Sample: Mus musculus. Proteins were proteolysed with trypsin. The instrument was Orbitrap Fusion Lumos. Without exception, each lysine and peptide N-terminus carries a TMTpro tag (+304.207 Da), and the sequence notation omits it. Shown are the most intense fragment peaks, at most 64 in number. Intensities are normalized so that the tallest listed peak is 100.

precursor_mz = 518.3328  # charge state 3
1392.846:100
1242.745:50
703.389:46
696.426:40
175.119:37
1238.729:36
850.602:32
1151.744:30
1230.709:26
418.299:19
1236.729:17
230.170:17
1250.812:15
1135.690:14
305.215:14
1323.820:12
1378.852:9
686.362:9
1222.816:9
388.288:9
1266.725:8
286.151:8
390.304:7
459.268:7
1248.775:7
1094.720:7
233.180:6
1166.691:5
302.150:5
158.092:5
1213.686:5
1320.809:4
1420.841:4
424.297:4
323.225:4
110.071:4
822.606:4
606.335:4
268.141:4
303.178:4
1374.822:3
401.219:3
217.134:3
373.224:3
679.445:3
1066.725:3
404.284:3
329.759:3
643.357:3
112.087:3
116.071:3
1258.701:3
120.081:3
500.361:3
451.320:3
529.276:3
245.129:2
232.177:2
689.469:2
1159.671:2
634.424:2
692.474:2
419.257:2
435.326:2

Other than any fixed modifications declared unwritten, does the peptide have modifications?
No.

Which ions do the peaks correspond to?
y(1) +R 175.12; y(2) +Q 303.18; y(4) +GV 459.27; y(5) +F 606.34; y(6) +P 703.39; y(7) +K 1135.69; b(1) +L 418.30; b(2) +K 850.60; b(4) +PF 1094.72; b(5) +G 1151.74; b(6) +V 1250.81; y(1)-NH3 158.09; y(2)-NH3 286.15; y(6)-NH3 686.36; a(1) 390.30; a(2) 822.61; a(4) 1066.73; a(6) 1222.82; internal-PFG 302.15; internal-PFGV 401.22; internal-PFGVQ 529.28; immonium R-NH3 112.09; immonium F 120.08; intact tag 305.22

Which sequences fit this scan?
1) LKPFGVQR | 99%

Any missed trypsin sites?
Zero missed sites.

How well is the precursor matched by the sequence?
Expected m/z 518.3322; deviation +1.2 ppm.